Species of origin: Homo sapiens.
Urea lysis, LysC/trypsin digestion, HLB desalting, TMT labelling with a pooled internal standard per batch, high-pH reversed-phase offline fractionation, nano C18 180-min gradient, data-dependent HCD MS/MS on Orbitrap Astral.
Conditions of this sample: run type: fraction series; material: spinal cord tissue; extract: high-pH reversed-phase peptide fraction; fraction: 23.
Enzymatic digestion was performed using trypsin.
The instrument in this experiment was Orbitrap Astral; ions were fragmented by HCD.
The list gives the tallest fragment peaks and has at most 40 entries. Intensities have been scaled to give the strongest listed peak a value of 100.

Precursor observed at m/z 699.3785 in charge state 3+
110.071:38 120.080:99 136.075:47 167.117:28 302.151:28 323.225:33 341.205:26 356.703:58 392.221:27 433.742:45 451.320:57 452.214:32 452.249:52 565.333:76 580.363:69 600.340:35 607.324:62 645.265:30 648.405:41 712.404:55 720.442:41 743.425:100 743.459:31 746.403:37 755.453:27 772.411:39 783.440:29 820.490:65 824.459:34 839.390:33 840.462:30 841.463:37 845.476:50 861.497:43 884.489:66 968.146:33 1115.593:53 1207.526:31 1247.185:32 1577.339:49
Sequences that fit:
1. (tmtpro)-M(ox)LFATPPSSTYEK(tmtpro) (confidence 0.99)
Mods: a TMTpro tag on the N-terminus, oxidation on M1 and a TMTpro tag on K13 | Calculated monoisotopic mass: 2095.1157 Da | Precursor error: -1.0 ppm | Intensity explained: 45% | Bond coverage: 9 of 12 | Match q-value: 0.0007 | Source protein: Regulator of microtubule dynamics protein 1 (RMDN1, Q96DB5) | Protein positions: 231-243 | Protein's organism: Homo sapiens | Measured neutral mass: 2095.114 Da | Order taken from the database: P7-T10
Assignments:
110.071 38 unknown
120.080 99 imm. F
136.075 47 imm. Y
167.117 28 unknown
302.151 28 unknown
323.225 33 unknown
341.205 26 unknown
356.703 58 unknown
392.221 27 unknown
433.742 45 unknown
451.320 57 y1
452.214 32 unknown
452.249 52 b1
565.333 76 b2
580.363 69 y2
600.340 35 unknown
607.324 62 unknown
645.265 30 unknown
648.405 41 b3-CH4SO
712.404 55 b3
720.442 41 unknown
743.425 100 y3
743.459 31 unknown
746.403 37 unknown
755.453 27 unknown
772.411 39 unknown
783.440 29 b4
820.490 65 b5-CH4SO
824.459 34 unknown
839.390 33 unknown
840.462 30 unknown
841.463 37 unknown
845.476 50 unknown
861.497 43 unknown
884.489 66 b5
968.146 33 unknown
1115.593 53 y7
1207.526 31 unknown
1247.185 32 unknown
1577.339 49 unknown